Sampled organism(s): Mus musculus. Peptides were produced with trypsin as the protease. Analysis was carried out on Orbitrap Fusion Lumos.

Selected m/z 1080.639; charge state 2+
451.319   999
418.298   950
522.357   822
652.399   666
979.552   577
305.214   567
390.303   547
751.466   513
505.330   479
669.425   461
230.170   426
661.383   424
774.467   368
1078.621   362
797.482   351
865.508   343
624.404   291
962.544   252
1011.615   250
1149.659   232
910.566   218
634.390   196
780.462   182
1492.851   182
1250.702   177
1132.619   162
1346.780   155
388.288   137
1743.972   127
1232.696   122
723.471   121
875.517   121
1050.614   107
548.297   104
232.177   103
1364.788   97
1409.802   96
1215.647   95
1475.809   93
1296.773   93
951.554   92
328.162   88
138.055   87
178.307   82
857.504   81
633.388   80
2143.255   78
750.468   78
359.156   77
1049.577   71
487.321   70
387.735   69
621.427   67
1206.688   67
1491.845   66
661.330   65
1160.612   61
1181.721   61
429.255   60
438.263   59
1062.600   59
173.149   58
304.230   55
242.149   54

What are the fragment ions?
{"242.149": "int LQ", "305.214": "intact tag", "328.162": "int VNN", "390.303": "a1", "418.298": "b1", "451.319": "y1", "487.321": "b2-18", "505.330": "b2", "522.357": "y2", "624.404": "a3", "634.390": "b3-18", "652.399": "b3", "669.425": "y3", "723.471": "a4", "751.466": "b4", "780.462": "y4-17", "797.482": "y4", "865.508": "b5", "910.566": "y5", "951.554": "a6", "979.552": "b6", "1011.615": "y6", "1078.621": "b7", "1149.659": "b8", "1181.721": "y8", "1232.696": "b9-18", "1250.702": "b9", "1409.802": "y10", "1491.845": "b11"}

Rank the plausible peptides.
[TMTpro]-ISFVNNVATLQFAK[TMTpro]
Reliability: very strong

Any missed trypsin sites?
Missed sites: 0.

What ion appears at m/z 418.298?
m/z 418.298 corresponds to b1, i.e. the first residue (I), charge 1+.

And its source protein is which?
Titin (Ttn, A2ASS6), residues 6547 to 6560.